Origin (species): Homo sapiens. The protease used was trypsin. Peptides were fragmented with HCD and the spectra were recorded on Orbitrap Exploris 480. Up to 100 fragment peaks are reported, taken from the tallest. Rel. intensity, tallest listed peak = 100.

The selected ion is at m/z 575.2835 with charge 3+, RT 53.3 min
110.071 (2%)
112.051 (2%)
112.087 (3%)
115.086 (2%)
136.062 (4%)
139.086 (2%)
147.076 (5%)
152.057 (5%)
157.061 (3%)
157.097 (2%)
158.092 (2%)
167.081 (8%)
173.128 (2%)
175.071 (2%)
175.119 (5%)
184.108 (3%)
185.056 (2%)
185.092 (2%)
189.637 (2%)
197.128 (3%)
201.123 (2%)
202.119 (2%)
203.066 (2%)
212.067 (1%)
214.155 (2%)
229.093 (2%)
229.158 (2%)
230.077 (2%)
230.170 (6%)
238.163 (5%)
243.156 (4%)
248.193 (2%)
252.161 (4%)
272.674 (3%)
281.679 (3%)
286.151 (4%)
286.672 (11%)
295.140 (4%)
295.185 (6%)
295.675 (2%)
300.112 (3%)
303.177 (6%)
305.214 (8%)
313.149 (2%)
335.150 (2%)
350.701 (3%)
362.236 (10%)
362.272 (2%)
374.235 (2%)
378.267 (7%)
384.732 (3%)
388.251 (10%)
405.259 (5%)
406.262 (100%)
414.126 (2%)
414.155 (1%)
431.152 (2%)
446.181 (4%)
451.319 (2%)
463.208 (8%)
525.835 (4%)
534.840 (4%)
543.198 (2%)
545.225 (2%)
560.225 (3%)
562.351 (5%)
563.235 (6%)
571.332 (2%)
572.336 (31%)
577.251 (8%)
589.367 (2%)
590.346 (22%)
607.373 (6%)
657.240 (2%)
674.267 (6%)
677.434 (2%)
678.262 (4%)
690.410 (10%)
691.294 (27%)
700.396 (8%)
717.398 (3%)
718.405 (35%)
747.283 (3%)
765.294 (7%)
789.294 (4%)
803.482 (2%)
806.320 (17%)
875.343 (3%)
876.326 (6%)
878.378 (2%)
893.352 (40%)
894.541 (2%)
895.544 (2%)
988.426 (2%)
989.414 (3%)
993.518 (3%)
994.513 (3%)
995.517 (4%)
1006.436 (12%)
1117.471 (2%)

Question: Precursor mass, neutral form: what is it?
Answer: The neutral mass is 1722.829 Da, from (m/z − 1.00728) × 3.

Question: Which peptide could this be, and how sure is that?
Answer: (tmtpro)-TPSQLSDNNC(cam)RQ - 99%

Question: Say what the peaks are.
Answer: 112.087 R-NH3 immonium | 147.076 y1 | 157.097 int PS-CO | 167.081 int PS-H2O | 173.128 int LS-CO | 175.071 int SD-CO | 185.056 int SD-H2O | 185.092 int PS | 201.123 int LS | 203.066 int SD | 229.093 int NN | 230.077 int DN | 286.151 y2-NH3 | 295.140 int PSQ-H2O | 303.177 y2 | 305.214 intact tag | 313.149 int PSQ | 378.267 a1 | 406.262 b1 | 431.152 int SDNN | 446.181 y3-NH3 | 463.208 y3 | 545.225 int NNC(cam)R | 560.225 y4-NH3 | 562.351 a3 | 572.336 b3-H2O | 577.251 y4 | 590.346 b3 | 674.267 y5-NH3 | 690.410 a4 | 691.294 y5 | 700.396 b4-H2O | 718.405 b4 | 789.294 y6-NH3 | 806.320 y6 | 875.343 y7-H2O | 876.326 y7-NH3 | 893.352 y7 | 988.426 y8-H2O | 989.414 y8-NH3 | 1006.436 y8 | 1117.471 y9-NH3

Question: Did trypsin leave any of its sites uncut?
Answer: Missed sites: 1, after R11.

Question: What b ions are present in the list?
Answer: b1, b3 and b4.